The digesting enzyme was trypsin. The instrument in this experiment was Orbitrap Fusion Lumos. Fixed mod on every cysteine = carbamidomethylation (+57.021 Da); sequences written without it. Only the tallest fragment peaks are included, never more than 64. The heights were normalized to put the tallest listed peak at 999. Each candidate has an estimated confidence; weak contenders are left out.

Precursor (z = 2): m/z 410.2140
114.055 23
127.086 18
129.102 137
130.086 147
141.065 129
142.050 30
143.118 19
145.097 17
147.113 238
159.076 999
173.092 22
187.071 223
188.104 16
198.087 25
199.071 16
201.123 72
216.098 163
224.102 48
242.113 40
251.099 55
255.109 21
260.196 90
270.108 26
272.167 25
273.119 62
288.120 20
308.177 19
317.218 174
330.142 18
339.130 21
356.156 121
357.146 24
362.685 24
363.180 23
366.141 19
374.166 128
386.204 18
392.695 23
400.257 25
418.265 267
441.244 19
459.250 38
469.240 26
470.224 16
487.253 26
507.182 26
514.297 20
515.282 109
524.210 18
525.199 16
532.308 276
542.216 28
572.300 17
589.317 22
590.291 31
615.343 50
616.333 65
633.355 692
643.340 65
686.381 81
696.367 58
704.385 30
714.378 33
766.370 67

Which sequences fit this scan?
DATNTGIK, probability 0.99

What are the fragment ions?
129.10: y1-H2O
130.09: y1-NH3
145.10: int. AT-CO
147.11: y1
159.08: a2
173.09: int. AT
187.07: b2
188.10: int. TN-CO
198.09: int. TN-H2O
201.12: y4-NH3 2+
216.10: int. TN
255.11: int. NTG-H2O
260.20: y2
270.11: b3-H2O
273.12: int. NTG
288.12: b3
308.18: y6-H2O 2+
317.22: y3
374.17: int. TNTG
386.20: int. NTGI
400.26: y4-H2O
418.27: y4
514.30: y5-H2O
515.28: y5-NH3
532.31: y5
542.22: b6-H2O
615.34: y6-H2O
616.33: y6-NH3
633.36: y6
686.38: y7-H2O
704.39: y7

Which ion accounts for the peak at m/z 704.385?
It is y7 at m/z 704.385: the last 7 residues (ATNTGIK), charge 1+.